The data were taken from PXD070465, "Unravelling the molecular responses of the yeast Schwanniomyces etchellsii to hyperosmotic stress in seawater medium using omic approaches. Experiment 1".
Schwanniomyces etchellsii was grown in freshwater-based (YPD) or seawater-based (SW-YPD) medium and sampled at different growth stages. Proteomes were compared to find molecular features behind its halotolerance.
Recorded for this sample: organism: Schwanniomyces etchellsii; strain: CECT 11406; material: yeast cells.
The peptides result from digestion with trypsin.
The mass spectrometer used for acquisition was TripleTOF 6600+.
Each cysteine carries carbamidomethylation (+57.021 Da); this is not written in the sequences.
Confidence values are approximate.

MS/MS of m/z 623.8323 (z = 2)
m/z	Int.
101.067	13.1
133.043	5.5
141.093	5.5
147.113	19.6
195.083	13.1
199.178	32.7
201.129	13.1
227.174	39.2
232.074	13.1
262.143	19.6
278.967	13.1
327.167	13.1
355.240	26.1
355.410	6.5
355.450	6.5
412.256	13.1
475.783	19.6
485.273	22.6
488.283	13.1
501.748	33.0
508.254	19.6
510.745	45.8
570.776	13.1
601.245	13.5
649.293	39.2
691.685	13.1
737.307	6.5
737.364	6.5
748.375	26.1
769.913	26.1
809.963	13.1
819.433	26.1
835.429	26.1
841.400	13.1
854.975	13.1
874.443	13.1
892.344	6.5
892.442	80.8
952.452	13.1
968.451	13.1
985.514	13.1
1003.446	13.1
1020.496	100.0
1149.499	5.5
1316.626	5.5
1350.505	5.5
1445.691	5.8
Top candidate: LLQGSVNCIRS
Match confidence: confident, 98%
PTMs: only the fixed ones
Elemental formula: C51H91N17O17S
Calculated mass: 1245.6500 Da
Precursor error: +0.1 ppm
Explained intensity: 47%
Bond coverage: 5 of 10
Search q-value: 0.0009
Measured neutral mass: 1245.650 Da
Residues whose order the peaks leave open: V6-I9, R10-S11
Peak labels:
- 748.375: y6+
- 892.442: y8+
- 1020.496: y9+
- 510.745: y9++
- 227.174: b2+
- 355.240: b3+
- 412.256: b4+
- 985.514: b9+
- 1003.446: y9-NH3+
- 501.748: y9-H2O++
- 199.178: a2+
- 133.043: imm. C(cam)